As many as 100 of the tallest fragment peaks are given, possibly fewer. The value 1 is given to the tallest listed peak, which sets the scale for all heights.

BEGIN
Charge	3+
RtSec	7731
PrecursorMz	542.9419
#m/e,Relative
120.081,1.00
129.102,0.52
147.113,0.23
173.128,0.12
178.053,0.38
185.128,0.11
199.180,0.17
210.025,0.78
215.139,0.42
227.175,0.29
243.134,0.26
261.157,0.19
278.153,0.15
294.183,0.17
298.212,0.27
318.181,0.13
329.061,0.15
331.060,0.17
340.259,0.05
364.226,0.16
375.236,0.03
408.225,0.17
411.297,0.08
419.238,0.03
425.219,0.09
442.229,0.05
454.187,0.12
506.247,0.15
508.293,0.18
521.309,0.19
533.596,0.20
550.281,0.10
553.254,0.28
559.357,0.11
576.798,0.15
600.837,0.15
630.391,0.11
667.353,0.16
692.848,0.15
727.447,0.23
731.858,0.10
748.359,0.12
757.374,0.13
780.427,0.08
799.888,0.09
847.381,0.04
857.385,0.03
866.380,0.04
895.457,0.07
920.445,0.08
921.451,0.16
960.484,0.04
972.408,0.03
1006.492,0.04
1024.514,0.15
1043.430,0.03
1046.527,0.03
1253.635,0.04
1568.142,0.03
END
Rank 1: LEMTKEDLLEMFK (0.99)
PTMs: none | Formula: C72H119N15O23S2 | Precursor error: -0.4 ppm | Explained intensity: 40% | Bond coverage: 11 of 12 | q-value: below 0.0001 | Organism: Caenorhabditis elegans | Measured neutral mass: 1625.804 Da | Residues whose order the peaks leave open: L9-E10
Annotated peaks: 120.081 (immonium F) | 129.102 (y1-H2O) | 147.113 (y1) | 215.139 (a2) | 243.134 (b2) | 294.183 (y2) | 425.219 (y3) | 576.798 (y9^2) | 667.353 (y5) | 692.848 (y11^2) | 731.858 (b12-H2O^2) | 748.359 (y12-H2O^2) | 757.374 (y12^2) | 780.427 (y6) | 847.381 (b7) | 895.457 (y7) | 960.484 (b8) | 1006.492 (y8-H2O) | 1024.514 (y8) | 1253.635 (y10)

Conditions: Derived from Caenorhabditis elegans. Peptides were generated by digestion with trypsin. Spectra were acquired on Q Exactive.